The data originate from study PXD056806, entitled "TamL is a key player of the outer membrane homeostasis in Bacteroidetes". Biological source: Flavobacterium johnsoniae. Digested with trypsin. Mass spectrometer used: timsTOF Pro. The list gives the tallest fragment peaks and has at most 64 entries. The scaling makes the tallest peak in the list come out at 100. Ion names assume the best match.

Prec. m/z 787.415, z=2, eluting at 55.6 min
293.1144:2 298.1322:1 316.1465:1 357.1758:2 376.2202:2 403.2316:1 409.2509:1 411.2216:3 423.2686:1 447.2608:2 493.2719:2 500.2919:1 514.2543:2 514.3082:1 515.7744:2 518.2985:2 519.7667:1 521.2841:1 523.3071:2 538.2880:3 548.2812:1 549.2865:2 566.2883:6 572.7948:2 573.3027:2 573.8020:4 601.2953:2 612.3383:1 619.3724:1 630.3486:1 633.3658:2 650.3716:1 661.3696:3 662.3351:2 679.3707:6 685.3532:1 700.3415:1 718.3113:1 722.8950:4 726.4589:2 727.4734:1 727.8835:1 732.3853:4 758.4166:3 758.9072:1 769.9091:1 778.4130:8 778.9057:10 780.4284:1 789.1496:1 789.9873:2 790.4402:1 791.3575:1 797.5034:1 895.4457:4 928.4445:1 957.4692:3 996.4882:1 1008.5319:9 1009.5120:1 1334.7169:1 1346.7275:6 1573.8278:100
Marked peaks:
376.2202  y4
447.2608  y5 +A
518.2985  y6 +A
732.3853  y8 +DV
895.4457  y9 +Y
1008.5319  y10 +I
573.3027  y11++ +H
722.8950  y14++ +VSL
316.1465  b3 +EVS
566.2883  b5 +LH
679.3707  b6 +I
957.4692  b8 +YD
500.2919  y6-H2O
411.2216  b4-H2O
548.2812  b5-H2O
661.3696  b6-H2O
519.7667  b9-H2O++
778.4130  precursor-H2O++
778.9057  precursor-NH3++
1573.8278  precursor
357.1758  internal DVAA
Best match: EVSLHIYDVAAGTAK [almost certain]
Mods: none
Elemental formula: C70H112N18O23
Calculated mass: 1572.8148 Da
Observed mass: 1572.815 Da
Peptide ends: one end was not made by the enzyme
Order not fixed by the main ion series: V2-S3, G12-K15